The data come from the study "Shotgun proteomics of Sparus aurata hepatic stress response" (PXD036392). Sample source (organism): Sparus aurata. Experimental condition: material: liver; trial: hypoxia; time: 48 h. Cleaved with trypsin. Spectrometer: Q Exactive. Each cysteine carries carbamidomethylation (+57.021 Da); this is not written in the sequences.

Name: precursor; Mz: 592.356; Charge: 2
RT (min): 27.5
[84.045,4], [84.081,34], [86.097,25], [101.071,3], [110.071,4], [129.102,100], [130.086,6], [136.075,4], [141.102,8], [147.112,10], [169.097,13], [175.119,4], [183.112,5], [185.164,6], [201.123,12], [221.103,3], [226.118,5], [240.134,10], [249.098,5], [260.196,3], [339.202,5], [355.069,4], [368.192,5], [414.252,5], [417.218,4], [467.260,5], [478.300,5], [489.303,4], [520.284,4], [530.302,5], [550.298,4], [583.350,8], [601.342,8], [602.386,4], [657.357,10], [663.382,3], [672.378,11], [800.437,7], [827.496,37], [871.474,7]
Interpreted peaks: 147.112 -> y1 +K, 260.196 -> y2 +L, 489.303 -> y4 +QT, 602.386 -> y5 +I, 827.496 -> y7 +PQ, 414.252 -> y7(2+), 478.300 -> y8(2+) +K, 129.102 -> y1-H2O, 130.086 -> y1-NH3, 339.202 -> b3-H2O, 201.123 -> a2, 583.350 -> p-H2O(2+), 467.260 -> internal PQIQ, 84.045 -> imm(E-H2O), 84.081 -> imm(K-NH3), 86.097 -> imm(L/I), 101.071 -> imm(Q)
ID: EVKPQIQTLK [high, 99%]
Elemental formula: C53H94N14O16
Theoretical neutral mass: 1182.6972 Da
Matched intensity: 66%
Bonds covered: 6 of 9
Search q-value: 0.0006
Protein match: Proteasome activator complex subunit 1 (PSME1, A0A671VJV3)
Position in protein: 141-150
Protein's organism: Sparus aurata
Order taken from the database: E1-V2, P4-Q5, Q7-T8